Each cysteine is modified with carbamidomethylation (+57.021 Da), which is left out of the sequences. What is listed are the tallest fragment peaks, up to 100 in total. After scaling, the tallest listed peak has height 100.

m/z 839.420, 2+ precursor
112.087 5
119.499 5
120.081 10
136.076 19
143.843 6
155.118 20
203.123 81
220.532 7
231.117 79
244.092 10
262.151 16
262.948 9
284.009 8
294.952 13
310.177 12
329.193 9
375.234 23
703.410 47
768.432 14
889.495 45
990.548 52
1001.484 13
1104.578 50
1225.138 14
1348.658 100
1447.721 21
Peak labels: y2+ 262.151, y3+ 375.234, y6+ 703.410, y7+ 889.495, y8+ 990.548, y9+ 1104.578, y11+ 1348.658, y12+ 1447.721, b2+ 231.117, a2+ 203.123, internal EN 244.092, Imm-R-NH3 112.087
Likeliest peptide: VMVDENTWTNLLSR (firm)
Modifications: none | Bond coverage: 8 of 13 | Protein's organism: Homo sapiens | Residues whose order the peaks leave open: V1-M2, D4-E5, T9-L11, S13-R14

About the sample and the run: Biological source: Homo sapiens. Protease: trypsin. MS/MS fragmentation: HCD.